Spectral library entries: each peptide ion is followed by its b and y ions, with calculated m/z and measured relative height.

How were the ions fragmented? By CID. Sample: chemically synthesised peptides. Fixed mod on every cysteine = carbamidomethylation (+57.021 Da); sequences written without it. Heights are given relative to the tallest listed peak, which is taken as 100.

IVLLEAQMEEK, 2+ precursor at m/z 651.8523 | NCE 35
213.160 : 25 b2
276.155 : 8 y2
326.244 : 37 b3
332.652 : 1 y5++
368.171 : 1 y6++
405.198 : 13 y3
432.692 : 1 y7++
439.328 : 19 b4
489.234 : 1 y8++
536.238 : 29 y4
545.776 : 36 y9++
568.370 : 28 b5
595.310 : 3 y10++
639.408 : 16 b6
664.297 : 20 y5
735.334 : 67 y6
767.466 : 17 b7
864.377 : 97 y7
898.507 : 15 b8
977.461 : 56 y8
1027.549 : 15 b9
1090.545 : 100 y9
1156.592 : 11 b10
1189.613 : 2 y10

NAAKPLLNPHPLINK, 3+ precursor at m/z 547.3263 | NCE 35
186.087 : 10 b2
193.113 : 1 b4++
244.166 : 4 y4++
257.124 : 9 b3
261.156 : 6 y2
298.182 : 3 b6++
361.221 : 6 y6++
374.240 : 3 y3
385.219 : 2 b4
409.748 : 27 y7++
460.272 : 5 b9++
466.769 : 4 y8++
482.272 : 4 b5
487.324 : 6 y4
523.311 : 9 y9++
528.801 : 55 b10++
577.327 : 5 b11++
579.853 : 2 y10++
584.377 : 66 y5
595.356 : 4 b6
628.380 : 100 y11++
633.870 : 9 b12++
690.411 : 18 b13++
692.427 : 33 y12++
708.440 : 8 b7
721.436 : 7 y6
727.946 : 80 y13++
747.433 : 28 b14++
763.464 : 14 y14++
818.488 : 18 y7
822.483 : 21 b8
919.536 : 3 b9
932.531 : 5 y8
1045.615 : 2 y9
1056.595 : 1 b10
1153.648 : 1 b11
1158.699 : 1 y10
1255.752 : 1 y11
1266.732 : 1 b12

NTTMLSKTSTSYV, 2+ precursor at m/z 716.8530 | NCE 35
216.098 : 11 b2
281.150 : 36 y2
317.146 : 8 b3
368.182 : 12 y3
393.206 : 4 y7++
439.226 : 3 b8++
448.186 : 15 b4
469.229 : 20 y4
493.264 : 4 y9++
533.266 : 11 b10++
556.261 : 21 y5
558.784 : 39 y10++
561.270 : 55 b5
576.782 : 21 b11++
609.308 : 28 y11++
648.302 : 34 b6
657.309 : 46 y6
658.314 : 97 b12++
659.832 : 24 y12++
776.397 : 28 b7
785.404 : 52 y7
872.436 : 100 y8
877.445 : 30 b8
964.477 : 38 b9
985.520 : 84 y9
1065.525 : 44 b10
1116.561 : 31 y10
1152.557 : 55 b11
1217.608 : 32 y11
1315.620 : 7 b12
1318.656 : 2 y12

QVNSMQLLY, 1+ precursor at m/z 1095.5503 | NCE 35
342.177 : 1 b3
408.249 : 1 y3
429.209 : 1 b4
536.308 : 3 y4
560.250 : 5 b5
667.348 : 1 y5
688.308 : 9 b6
754.380 : 1 y6
801.392 : 28 b7
868.423 : 4 y7
914.476 : 100 b8
967.492 : 1 y8

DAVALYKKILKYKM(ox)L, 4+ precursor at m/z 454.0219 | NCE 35
132.102 : 1 y1
187.071 : 67 b2
204.120 : 1 y3++
233.468 : 1 y5+++
271.163 : 1 y6+++
279.137 : 4 y2
286.140 : 20 b3
297.176 : 1 b8+++
308.858 : 2 y7+++
349.699 : 3 y5++
351.556 : 3 y8+++
357.177 : 3 b4
372.566 : 1 b10+++
394.254 : 3 y9+++
406.241 : 5 y6++
407.232 : 3 y3
415.264 : 2 b11+++
445.261 : 100 b8++
462.783 : 8 y7++
469.618 : 1 b12+++
470.261 : 1 b5
486.304 : 42 y11+++
512.317 : 5 b13+++
526.830 : 8 y8++
558.345 : 3 b10++
561.328 : 37 b14+++
566.684 : 74 y14+++
570.296 : 38 y4
590.878 : 4 y9++
622.392 : 5 b11++
633.324 : 1 b6
672.410 : 17 y10++
698.391 : 3 y5
728.952 : 19 y11++
761.419 : 1 b7
764.470 : 6 y12++
767.971 : 1 b13++
811.475 : 1 y6
841.489 : 1 b14++
849.523 : 1 y14++
889.514 : 1 b8
924.559 : 1 y7
1052.654 : 1 y8
1115.682 : 1 b10

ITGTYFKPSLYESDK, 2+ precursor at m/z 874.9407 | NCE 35
262.140 : 1 y2
272.160 : 1 b3
349.172 : 6 y3
373.208 : 1 b4
406.221 : 1 b7++
421.201 : 1 y7++
454.747 : 1 b8++
478.214 : 4 y4
536.271 : 5 b5
607.309 : 1 y10++
636.337 : 1 b11++
641.278 : 8 y5
683.340 : 5 b6
688.840 : 7 y11++
739.364 : 5 y12++
744.374 : 1 b13++
754.362 : 3 y6
767.875 : 35 y13++
811.435 : 10 b7
818.399 : 31 y14++
841.394 : 5 y7
908.488 : 1 b8
938.447 : 100 y8
995.520 : 2 b9
1066.542 : 34 y9
1108.604 : 7 b10
1213.610 : 36 y10
1271.667 : 7 b11
1376.673 : 14 y11
1400.710 : 10 b12
1477.721 : 1 y12
1487.742 : 3 b13
1534.742 : 5 y13
1602.769 : 10 b14
1635.790 : 1 y14

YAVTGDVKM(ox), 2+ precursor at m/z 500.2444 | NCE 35
166.053 : 6 y1
235.108 : 63 b2
294.148 : 7 y2
334.176 : 31 b3
383.194 : 20 y7++
393.217 : 14 y3
418.713 : 1 y8++
435.224 : 20 b4
492.245 : 3 b5
508.244 : 5 y4
565.265 : 52 y5
607.272 : 8 b6
666.313 : 100 y6
706.341 : 10 b7
765.381 : 79 y7
834.436 : 15 b8
836.418 : 6 y8

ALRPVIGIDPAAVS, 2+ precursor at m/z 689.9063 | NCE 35
205.118 : 1 y2
276.155 : 1 y3
341.230 : 2 b3
347.193 : 1 y4
354.232 : 1 b7++
438.282 : 1 b4
444.245 : 4 y5
468.287 : 1 b9++
516.814 : 1 b10++
537.351 : 1 b5
552.332 : 2 b11++
559.272 : 4 y6
587.851 : 22 b12++
597.846 : 1 y12++
637.385 : 100 b13++
650.435 : 3 b6
654.388 : 1 y13++
672.356 : 1 y7
707.456 : 1 b7
729.378 : 1 y8
820.540 : 8 b8
842.462 : 1 y9
935.567 : 8 b9
941.530 : 1 y10
1032.620 : 1 b10
1038.583 : 2 y11
1103.657 : 1 b11
1174.694 : 5 b12
1194.684 : 1 y12
1273.763 : 1 b13

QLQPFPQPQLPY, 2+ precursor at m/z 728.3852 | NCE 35
242.150 : 3 b2
279.134 : 61 y2
370.208 : 23 b3
392.218 : 13 y3
467.261 : 1 b4
520.277 : 1 y4
614.330 : 62 b5
617.329 : 83 y5
711.382 : 6 b6
745.388 : 2 y6
839.441 : 74 b7
842.441 : 78 y7
936.494 : 1 b8
989.509 : 1 y8
1064.552 : 14 b9
1086.562 : 44 y9
1177.636 : 100 b10
1214.620 : 1 y10
1274.689 : 1 b11
1327.704 : 1 y11

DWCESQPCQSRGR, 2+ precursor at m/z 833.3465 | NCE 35
232.140 : 1 y2
302.114 : 1 b2
382.185 : 1 y6++
388.242 : 1 y3
430.711 : 1 y7++
462.144 : 2 b3
475.274 : 1 y4
494.741 : 1 y8++
538.257 : 10 y9++
591.187 : 1 b4
602.778 : 2 y10++
603.332 : 2 y5
678.219 : 1 b5
682.793 : 2 y11++
717.780 : 1 b11++
746.291 : 1 b12++
763.363 : 1 y6
775.833 : 100 y12++
806.277 : 1 b6
860.416 : 2 y7
903.330 : 1 b7
988.474 : 1 y8
1063.361 : 1 b8
1075.506 : 1 y9
1191.419 : 1 b9
1204.549 : 1 y10
1434.552 : 1 b11
1491.574 : 1 b12

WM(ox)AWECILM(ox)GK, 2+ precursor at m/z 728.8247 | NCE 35
204.134 : 1 y2
289.173 : 1 y5++
334.122 : 24 b2
351.170 : 20 y3
369.188 : 1 y6++
405.159 : 15 b3
464.254 : 21 y4
526.749 : 1 y8++
562.267 : 2 y9++
577.338 : 7 y5
591.238 : 13 b4
635.785 : 4 y10++
720.281 : 27 b5
737.368 : 16 y6
866.411 : 36 y7
880.312 : 3 b6
993.396 : 9 b7
1052.490 : 36 y8
1106.480 : 9 b8
1123.527 : 100 y9
1253.515 : 10 b9
1270.563 : 3 y10
1310.537 : 4 b10

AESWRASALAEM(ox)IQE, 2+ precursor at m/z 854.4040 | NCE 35
276.119 : 7 y2
288.119 : 1 b3
389.203 : 9 y3
430.206 : 5 b8++
474.198 : 3 b4
522.267 : 3 b10++
536.238 : 14 y4
586.788 : 4 b11++
630.299 : 16 b5
660.306 : 18 b12++
665.281 : 23 y5
701.337 : 18 b6
710.848 : 8 y12++
716.848 : 31 b13++
736.318 : 40 y6
754.364 : 19 y13++
780.877 : 93 b14++
788.369 : 39 b7
859.406 : 8 b8
920.439 : 18 y8
972.490 : 100 b9
1007.471 : 11 y9
1043.527 : 65 b10
1078.509 : 8 y10
1172.569 : 41 b11
1234.610 : 6 y11
1319.605 : 19 b12
1420.689 : 1 y12
1432.689 : 41 b13
1507.721 : 1 y13
1560.748 : 2 b14